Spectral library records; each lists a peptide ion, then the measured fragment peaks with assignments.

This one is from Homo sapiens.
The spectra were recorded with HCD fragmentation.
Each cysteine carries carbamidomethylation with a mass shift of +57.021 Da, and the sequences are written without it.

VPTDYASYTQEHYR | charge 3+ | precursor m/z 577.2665
110.072 3 immonium H
136.076 34 immonium Y
169.134 13 a2
171.113 11 int. PT-CO
175.119 7 y1
197.128 10 b2
199.108 11 int. PT
201.124 7
207.112 3 int. YA-CO
215.140 5
217.082 7 int. TD
235.107 3 int. YA
238.124 4 y3++
251.102 9 int. SY
279.098 6 int. DY
296.124 6 int. PTD-H2O
314.135 16 int. PTD
338.182 13 y2
350.134 4 int. DYA
355.071 7
358.160 5 y5-NH3++
362.135 3 int. TDY-H2O
380.145 7 int. TDY
390.676 3
417.199 8 y6++
449.206 5
450.196 4
455.261 13
475.240 22 y3
477.197 6 int. PTDY
498.731 9 y7++
510.776 3
520.237 3
533.242 4 y8-H2O++
538.239 12
542.246 16 y8++
544.243 100 y13+++
548.234 8 int. PTDYA
604.283 24 y4
617.261 5
635.265 5 int. PTDYAS
647.277 3
650.289 4 y10-H2O++
659.296 22 y10++
707.798 4 y11-H2O++
715.312 5 y5-NH3
716.326 5 b7-H2O
716.809 33 y11++
732.342 27 y5
734.335 3 b7
749.906 10
758.325 9 y12-H2O++
767.333 39 y12++
772.325 8
798.336 4
806.851 4 y13-H2O++
815.859 22 y13++
833.388 38 y6
909.512 7
996.450 20 y7
1066.467 3 y8-NH3
1083.486 40 y8
1154.527 19 y9
1317.595 5 y10
Est. probability: 99%

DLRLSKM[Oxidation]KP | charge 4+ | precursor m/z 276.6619
84.081 58 immonium K-NH3
85.040 7
86.097 79 immonium L/I
88.040 36 a1
98.024 5
110.024 11
112.087 20 immonium R-NH3
113.108 17
116.071 86 y1
129.102 100
141.102 25
166.086 20
175.595 7
183.113 4
184.109 4 b3-H2O++
185.102 4
195.113 3
201.123 27 a2
212.139 33
216.134 12
219.639 4
234.402 5
238.155 4
242.197 4
244.166 9 y2
253.166 17
254.151 5
265.172 4
265.502 7
268.177 5
270.193 18
271.175 23
271.668 17 y5-CH4SO++
274.505 4
286.506 4
292.509 20 y7+++
299.171 4
303.198 4
303.668 29 y5++
308.162 6
308.871 8
325.198 29
327.202 11 y3-CH4SO
328.210 6 y6-CH4SO++
329.226 3
339.214 4
348.729 8
350.183 17
357.224 7 b6++
357.736 3
360.209 5 y6++
380.730 4
389.734 5
391.201 9 y3
405.273 3
414.279 4
427.267 5
470.308 4 int. LRLS
485.319 6 int. RLSK
487.336 4
491.264 5 int. SKM[Oxidation]K
542.329 4 y5-CH4SO
598.404 6
606.330 6 y5
Est. probability: 99%

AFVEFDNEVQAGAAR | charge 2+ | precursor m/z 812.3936
120.081 20 immonium F
129.102 20
136.076 6
147.113 17
157.097 10
159.092 7
169.133 7
175.119 28 y1
191.118 66 a2
197.129 7
201.124 12 int. VE-CO
213.087 10
215.139 6
219.113 92 b2
219.149 10 int. FV-CO
226.119 4
229.118 21 int. VE
230.113 5
246.156 5 y2
247.144 4 int. FV
249.123 5
256.166 5
258.145 7
273.159 5
285.156 5
310.140 7
318.181 33 b3
343.234 73
348.155 5
374.214 18 y4
376.186 8 int. FVE
381.212 10
409.207 12
410.211 13
419.230 5 a4
428.224 4 y5-NH3
445.251 25 y5
447.224 7 b4
459.264 6
475.197 5
506.190 5 int. EFDN
538.307 5
555.314 51
556.283 6 y6-NH3
556.317 100
573.310 40 y6
617.219 8
655.386 11
672.379 44 y7
768.371 28
768.469 42
783.416 5 y8-H2O
794.350 18
794.447 40
801.420 20 y8
898.448 7
915.464 44 y9
1013.478 6
1030.491 63 y10
1160.550 5
1177.560 77 y11
1288.589 14 y12-H2O
1306.602 55 y12
1405.668 19 y13
Est. probability: 99%

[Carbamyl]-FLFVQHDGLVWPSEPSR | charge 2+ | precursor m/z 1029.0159
120.080 44 immonium F
129.102 10
136.076 8
147.113 10
159.092 8 immonium W
163.086 33 a1
169.097 7
175.119 22 y1
191.081 55 b1
219.149 7
228.134 7 int. VQ
233.165 10 int. LF-CO
249.124 6
253.094 7 int. HD
258.145 7
261.159 25 int. LF
267.149 8
276.171 6 a2
278.125 7
304.165 99 b2
338.151 8
342.176 11 y3-NH3
349.161 17
359.203 39 y3
395.205 6
408.227 12
421.147 7
423.201 6 int. HDGL
423.239 6 a3
451.232 42 b3
522.270 8
550.302 13 b4
564.223 7
575.282 7 y5
627.293 6
654.324 7 y6-H2O
655.309 10 y6-NH3
672.330 100 y6
690.339 14 y12++
745.867 6
858.409 59 y7
957.477 30 y8
958.494 7
987.480 6
1007.524 8
1010.563 9
1011.560 10
1057.561 7
1070.578 7
1072.571 6
1100.551 12 b9
1127.582 59 y10
1156.632 7
1199.634 8
1242.608 50 y11
1379.669 60 y12
1396.684 6
1489.739 7
1490.702 15 y13-NH3
1491.738 6
1507.725 30 y13
1606.801 18 y14
1607.830 9
1753.895 8
Est. probability: 99%

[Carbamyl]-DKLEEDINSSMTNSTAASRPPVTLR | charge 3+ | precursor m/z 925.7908
129.102 60
175.119 25 y1
226.119 32 int. TAA-H2O
244.129 37 int. TAA
269.125 21 b2-H2O
270.109 10 b2-NH3
287.135 25 b2
339.202 14
357.214 15
382.209 28 b3-H2O
383.193 9 b3-NH3
398.168 12
400.218 26 b3
529.262 12 b4
682.424 34 y6
710.394 11
735.905 12 y14++
773.333 12 b6
801.425 16 y15++
844.943 20 y16++
873.113 17 y24+++
888.459 49 y17++
911.456 19
920.116 13 precursor-NH3+++
936.970 11 y18-NH3++
937.467 14 y18-NH3++ iso1
945.479 100 y18++
1002.021 62 y19++
1050.064 12
1059.535 52 y20++
1115.546 18 y21-NH3++
1124.056 61 y21++
1179.567 14 y22-H2O++
1188.577 88 y22++
1236.623 9
1245.119 44 y23++
Est. probability: 99%

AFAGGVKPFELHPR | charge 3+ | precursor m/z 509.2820
110.072 2 immonium H
120.081 71 immonium F
129.066 1 int. AG
129.094 2
129.103 41
130.087 1
147.113 2
173.129 1
175.120 4 y1
183.113 1
183.150 1
186.087 2 int. AGG
191.118 100 a2
201.124 10
218.151 7
219.113 51 b2
226.120 2
228.172 1 int. VK
240.135 4
245.129 2 int. PF
257.162 15
272.173 17 y2
285.156 10 int. AGGV
290.151 5 b3
329.184 1
351.270 1
409.233 7 y3
432.224 1
448.948 4
490.258 2
502.261 1
522.318 11 y4
571.372 2
618.850 8 y11++
651.371 1
654.365 18 y12++
685.442 1
690.382 5
715.379 2
761.418 4
762.434 2
788.459 5
789.480 2
794.410 4
802.376 2
895.481 52 y7
1023.578 3 y8
1024.604 2
1036.560 2
Est. probability: 99%